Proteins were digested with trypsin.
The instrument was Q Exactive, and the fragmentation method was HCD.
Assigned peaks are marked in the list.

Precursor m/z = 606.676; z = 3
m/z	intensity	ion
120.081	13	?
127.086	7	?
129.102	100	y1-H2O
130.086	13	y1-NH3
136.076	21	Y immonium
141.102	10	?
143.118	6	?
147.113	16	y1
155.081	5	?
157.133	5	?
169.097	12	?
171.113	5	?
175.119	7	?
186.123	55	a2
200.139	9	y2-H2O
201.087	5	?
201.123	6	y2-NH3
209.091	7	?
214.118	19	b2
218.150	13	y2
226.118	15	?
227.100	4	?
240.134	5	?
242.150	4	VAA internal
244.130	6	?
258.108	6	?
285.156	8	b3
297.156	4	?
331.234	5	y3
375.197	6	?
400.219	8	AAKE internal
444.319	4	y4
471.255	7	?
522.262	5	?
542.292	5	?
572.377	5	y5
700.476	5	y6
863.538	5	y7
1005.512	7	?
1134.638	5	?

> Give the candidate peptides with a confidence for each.
1) NVAAKEAAAEYKQLLAK 0.99